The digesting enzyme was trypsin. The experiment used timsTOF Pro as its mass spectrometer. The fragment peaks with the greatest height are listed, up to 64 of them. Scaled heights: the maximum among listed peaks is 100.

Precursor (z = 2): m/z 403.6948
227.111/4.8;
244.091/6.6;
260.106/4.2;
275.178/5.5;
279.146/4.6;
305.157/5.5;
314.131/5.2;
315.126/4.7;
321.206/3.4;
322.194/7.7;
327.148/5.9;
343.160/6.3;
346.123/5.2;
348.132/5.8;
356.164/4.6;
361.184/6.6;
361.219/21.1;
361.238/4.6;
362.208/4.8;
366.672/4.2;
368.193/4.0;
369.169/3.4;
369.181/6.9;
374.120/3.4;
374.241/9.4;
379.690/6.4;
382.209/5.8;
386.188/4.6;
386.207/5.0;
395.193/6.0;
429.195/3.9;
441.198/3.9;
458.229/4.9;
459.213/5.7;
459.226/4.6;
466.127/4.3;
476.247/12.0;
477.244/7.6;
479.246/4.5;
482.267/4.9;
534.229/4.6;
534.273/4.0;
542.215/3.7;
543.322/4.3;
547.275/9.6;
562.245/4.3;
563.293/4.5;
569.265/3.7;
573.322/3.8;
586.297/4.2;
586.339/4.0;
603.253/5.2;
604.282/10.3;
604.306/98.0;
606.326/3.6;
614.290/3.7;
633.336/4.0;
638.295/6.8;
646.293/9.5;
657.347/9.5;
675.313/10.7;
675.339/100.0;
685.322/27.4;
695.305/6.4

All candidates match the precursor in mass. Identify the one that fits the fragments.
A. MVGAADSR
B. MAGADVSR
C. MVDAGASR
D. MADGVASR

B.

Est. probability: 0.99
Ions assigned: 244.09 = int(GAD), 260.11 = b(3), 343.16 = int(GADV), 361.22 = y(3), 458.23 = y(4)-18, 459.23 = y(4)-17, 476.25 = y(4), 547.28 = y(5), 586.30 = y(6)-18, 604.31 = y(6), 675.34 = y(7)